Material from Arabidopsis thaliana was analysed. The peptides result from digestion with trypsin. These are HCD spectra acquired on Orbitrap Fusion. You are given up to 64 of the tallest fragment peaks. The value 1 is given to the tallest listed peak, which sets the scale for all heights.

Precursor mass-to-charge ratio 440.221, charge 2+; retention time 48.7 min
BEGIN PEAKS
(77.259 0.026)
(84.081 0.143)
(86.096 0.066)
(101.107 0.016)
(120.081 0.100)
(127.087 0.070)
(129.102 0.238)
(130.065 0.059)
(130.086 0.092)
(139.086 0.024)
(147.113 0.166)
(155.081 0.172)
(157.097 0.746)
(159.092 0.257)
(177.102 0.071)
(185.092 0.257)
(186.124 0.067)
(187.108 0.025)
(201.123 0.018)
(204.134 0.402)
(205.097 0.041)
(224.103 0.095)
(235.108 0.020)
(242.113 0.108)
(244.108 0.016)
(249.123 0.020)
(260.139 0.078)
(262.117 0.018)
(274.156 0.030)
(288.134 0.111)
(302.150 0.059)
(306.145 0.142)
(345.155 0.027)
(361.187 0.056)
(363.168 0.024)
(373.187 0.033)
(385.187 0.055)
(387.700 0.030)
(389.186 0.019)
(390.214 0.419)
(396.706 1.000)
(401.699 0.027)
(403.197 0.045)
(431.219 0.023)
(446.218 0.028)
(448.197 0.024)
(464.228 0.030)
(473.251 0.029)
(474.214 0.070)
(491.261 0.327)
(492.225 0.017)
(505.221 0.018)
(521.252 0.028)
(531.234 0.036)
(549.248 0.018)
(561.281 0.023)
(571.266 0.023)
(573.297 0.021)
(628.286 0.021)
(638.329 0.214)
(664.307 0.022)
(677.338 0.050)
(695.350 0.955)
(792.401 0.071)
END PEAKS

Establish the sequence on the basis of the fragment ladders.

The 2+ precursor at m/z 440.221 corresponds to a neutral mass of 878.427 Da.

The y ladder begins at 19.018 (water plus a proton) and is read from the C-terminus:
y1 147.113: +128.095 = K
y2 204.134: +57.021 = G
y3 390.214: +186.080 = W
y4 491.261: +101.047 = T
y5 638.329: +147.068 = F
y6 695.350: +57.021 = G
y7 792.401: +97.051 = P
Delta (MH+ - last y): 87.03 = S

Beginning at a proton (1.007), read the b ions from the N-terminus:
b2 185.092: +184.085 = a gap that may be P + S (this step gives no order)
b3 242.113: +57.021 = G
b4 389.186: +147.073 = F

The peptide comes out as SPGFTWGK, calculated mass 878.429 Da.

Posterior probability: 99%
Peak labels:
y7++: 396.706
y6: 695.350
a2: 157.097
y3: 390.214
y2: 204.134
y4: 491.261
immonium W: 159.092
b2: 185.092
y1-H2O: 129.102
y5: 638.329
PG internal: 155.081
y1: 147.113
immonium K-NH3: 84.081
GFT internal: 306.145
TW internal: 288.134
b3: 242.113
immonium F: 120.081
b3-H2O: 224.103
y1-NH3: 130.086
TW-CO internal: 260.139
y7: 792.401
GF-CO internal: 177.102
PG-CO internal: 127.087
y2-H2O: 186.124
PGF internal: 302.150
a4: 361.187
y6-H2O: 677.338
PGFT internal: 403.197
GF internal: 205.097
y3-NH3: 373.187
y7-H2O++: 387.700
y4-H2O: 473.251
TWG internal: 345.155
y2-NH3: 187.108
prec-H2O++: 431.219
FT internal: 249.123
b4: 389.186
GFTW internal: 492.225
WG internal: 244.108
immonium K: 101.107